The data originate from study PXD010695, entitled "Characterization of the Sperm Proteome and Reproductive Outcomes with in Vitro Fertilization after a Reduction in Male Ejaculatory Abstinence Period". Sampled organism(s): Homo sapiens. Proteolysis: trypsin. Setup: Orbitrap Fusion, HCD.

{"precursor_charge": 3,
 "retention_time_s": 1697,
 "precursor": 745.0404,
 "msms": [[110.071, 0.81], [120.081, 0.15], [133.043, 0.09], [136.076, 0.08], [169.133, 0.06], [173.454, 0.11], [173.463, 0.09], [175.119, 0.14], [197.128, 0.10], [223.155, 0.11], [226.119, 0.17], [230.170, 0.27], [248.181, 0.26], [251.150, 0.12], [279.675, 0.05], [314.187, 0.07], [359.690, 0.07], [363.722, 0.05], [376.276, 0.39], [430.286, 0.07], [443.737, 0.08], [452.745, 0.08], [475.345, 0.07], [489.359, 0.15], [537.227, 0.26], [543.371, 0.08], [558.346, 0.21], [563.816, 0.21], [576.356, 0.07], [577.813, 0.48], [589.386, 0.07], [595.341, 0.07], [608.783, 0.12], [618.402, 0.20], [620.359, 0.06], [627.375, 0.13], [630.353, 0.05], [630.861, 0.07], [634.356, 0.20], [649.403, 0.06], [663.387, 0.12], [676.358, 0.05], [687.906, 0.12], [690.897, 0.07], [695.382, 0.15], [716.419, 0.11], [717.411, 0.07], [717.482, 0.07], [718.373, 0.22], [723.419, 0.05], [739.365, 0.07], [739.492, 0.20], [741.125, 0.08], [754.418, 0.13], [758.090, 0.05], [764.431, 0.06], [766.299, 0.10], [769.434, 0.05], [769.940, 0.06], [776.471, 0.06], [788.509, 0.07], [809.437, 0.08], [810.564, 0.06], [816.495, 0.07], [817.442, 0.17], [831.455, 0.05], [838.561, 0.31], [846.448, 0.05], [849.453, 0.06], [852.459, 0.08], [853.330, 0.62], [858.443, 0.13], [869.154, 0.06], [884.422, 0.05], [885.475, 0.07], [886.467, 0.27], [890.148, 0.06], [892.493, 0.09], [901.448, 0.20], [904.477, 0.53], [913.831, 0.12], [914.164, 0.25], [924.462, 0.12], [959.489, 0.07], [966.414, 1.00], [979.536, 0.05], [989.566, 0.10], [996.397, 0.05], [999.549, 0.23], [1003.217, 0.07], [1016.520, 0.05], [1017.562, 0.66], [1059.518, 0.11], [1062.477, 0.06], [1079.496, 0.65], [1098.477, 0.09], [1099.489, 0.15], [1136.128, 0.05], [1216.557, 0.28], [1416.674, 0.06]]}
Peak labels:
  175.119 y1
  537.227 y4
  766.299 y6
  853.330 y7
  966.414 y8
  1079.496 y9
  1216.557 y10
  608.783 y10^2
  1416.674 y12
  430.286 b2
  558.346 b3
  718.373 b4
  817.442 b5
  904.477 b6
  1017.562 b7
  577.813 b8^2
  634.356 b9^2
  690.897 b10^2
  1062.477 y9-NH3
  886.467 b6-H2O
  999.549 b7-H2O
  989.566 a7
  739.365 parent-NH3^3
  223.155 int(LH-CO)
  251.150 int(LH)
  110.071 imm. H
  133.043 imm. C(cam)
  230.170 tag ion
Leading candidate: [+229.1629]-SLQC[+57.0215]VSLHLLSNDMC[+57.0215]AR, 99%
Molecular formula: C89[13C]4H158N27[15N]O29S3
Explained intensity: 52%
Source protein: Kallikrein-2 (KLK2, P20151)
Position in protein: 170-186
Protein's organism: Homo sapiens
Observed mass: 2232.099 Da
Stretches of unproven order: S1-L2, N12-D13, M14-A16